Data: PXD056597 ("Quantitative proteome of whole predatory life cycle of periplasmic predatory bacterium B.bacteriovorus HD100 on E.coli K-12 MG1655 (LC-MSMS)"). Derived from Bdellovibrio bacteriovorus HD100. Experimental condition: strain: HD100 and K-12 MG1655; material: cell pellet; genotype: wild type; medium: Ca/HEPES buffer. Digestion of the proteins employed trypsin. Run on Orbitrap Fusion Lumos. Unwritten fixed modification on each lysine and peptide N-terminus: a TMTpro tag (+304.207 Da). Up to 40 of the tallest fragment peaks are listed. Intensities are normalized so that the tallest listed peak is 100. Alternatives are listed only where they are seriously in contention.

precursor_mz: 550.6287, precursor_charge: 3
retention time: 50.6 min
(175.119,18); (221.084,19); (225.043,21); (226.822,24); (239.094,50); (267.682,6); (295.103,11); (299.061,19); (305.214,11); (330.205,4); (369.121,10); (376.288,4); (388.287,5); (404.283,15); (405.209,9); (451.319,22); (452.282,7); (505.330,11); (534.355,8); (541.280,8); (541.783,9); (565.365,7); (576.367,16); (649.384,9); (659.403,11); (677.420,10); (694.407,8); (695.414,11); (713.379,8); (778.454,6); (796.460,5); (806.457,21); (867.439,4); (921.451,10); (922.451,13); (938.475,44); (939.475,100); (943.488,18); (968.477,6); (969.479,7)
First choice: VTATEMDM[Oxidation]K
ID confidence: strong
Lower-ranked matches: VTATEM[Oxidation]DMK (very weak)
The site of the modification is ambiguous.
PTMs: oxidation on M8
Formula: C57[13C]14H122N12[15N]4O23S2
Calculated mass: 1648.8661 Da
Share of listed intensity explained: 24%
Bonds covered: 7 of 8
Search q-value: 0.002
Source protein: Putative signal peptide protein containing LysM motif (Bd2473, Q6MKC8)
Location: 302-310
Organism: Bdellovibrio bacteriovorus
Measured neutral mass: 1648.864 Da
Residues the ladder does not order: D7-M8
Identified fragments (top candidate):
305.214  whole tag
376.288  a1
404.283  b1
451.319  y1
505.330  b2
534.355  y2-CH4SO
576.367  b3
649.384  y3-CH4SO
659.403  b4-H2O
677.420  b4
713.379  y3
806.457  b5